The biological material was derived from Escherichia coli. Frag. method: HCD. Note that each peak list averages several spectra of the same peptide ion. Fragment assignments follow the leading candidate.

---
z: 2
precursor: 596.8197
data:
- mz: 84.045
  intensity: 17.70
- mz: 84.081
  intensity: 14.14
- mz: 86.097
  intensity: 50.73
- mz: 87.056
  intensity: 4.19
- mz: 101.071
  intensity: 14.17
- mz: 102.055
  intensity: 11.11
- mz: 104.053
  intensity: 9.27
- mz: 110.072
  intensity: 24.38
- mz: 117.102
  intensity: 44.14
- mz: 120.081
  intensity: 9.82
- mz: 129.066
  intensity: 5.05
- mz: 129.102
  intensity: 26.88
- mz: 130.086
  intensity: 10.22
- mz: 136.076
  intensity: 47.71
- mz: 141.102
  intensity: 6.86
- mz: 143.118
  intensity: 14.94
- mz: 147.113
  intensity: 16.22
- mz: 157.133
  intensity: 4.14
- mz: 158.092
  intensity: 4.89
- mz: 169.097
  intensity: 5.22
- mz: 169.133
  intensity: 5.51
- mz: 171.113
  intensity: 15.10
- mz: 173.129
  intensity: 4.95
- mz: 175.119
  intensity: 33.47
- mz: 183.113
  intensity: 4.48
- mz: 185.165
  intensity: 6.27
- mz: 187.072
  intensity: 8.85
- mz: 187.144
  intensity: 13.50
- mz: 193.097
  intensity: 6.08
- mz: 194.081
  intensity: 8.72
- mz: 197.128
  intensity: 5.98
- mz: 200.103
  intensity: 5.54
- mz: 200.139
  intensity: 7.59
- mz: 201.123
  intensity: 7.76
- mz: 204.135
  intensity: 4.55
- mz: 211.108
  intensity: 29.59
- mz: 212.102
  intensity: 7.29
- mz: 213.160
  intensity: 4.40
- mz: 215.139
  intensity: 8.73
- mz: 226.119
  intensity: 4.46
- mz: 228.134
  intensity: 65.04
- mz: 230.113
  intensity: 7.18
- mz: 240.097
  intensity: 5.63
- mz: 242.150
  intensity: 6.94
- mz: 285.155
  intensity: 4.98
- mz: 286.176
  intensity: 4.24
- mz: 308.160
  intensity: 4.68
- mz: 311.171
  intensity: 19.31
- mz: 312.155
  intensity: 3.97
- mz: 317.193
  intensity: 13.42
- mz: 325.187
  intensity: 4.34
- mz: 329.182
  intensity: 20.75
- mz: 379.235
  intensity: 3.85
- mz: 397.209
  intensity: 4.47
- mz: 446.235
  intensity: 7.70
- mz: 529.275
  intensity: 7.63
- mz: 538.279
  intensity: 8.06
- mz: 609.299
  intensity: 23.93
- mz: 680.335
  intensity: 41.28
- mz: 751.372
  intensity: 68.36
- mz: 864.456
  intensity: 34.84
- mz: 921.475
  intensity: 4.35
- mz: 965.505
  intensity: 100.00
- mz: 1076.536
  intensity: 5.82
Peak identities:
175.119: y1+ +R
317.193: y3+ +AA
446.235: y4+ +E
609.299: y5+ +Y
680.335: y6+ +A
751.372: y7+ +A
864.456: y8+ +L
965.505: y9+ +T
228.134: b2+ +VQ
329.182: b3+ +T
158.092: y1-NH3+
1076.536: y10-NH3+
538.279: y10-H2O++
211.108: b2-NH3+
311.171: b3-H2O+
312.155: b3-NH3+
200.139: a2+
187.144: internal TL-CO
197.128: internal TL-H2O
212.102: internal QT-H2O
215.139: internal TL
230.113: internal QT
286.176: internal TLA
84.045: Imm-E-H2O
86.097: Imm-L/I
101.071: Imm-Q
102.055: Imm-E
136.076: Imm-Y
Call: VQTLAAYEAAR
Confidence in the match: 0.99
Alternatives: none in contention
Chemical formula: C52H85N15O17; Calculated mass: 1191.6248 Da; Intensity explained: 67%; Source protein: Deoxyribodipyrimidine photo-lyase (phrB, P00914); Protein's organism: Escherichia coli; Order not shown by the fragments: V1-Q2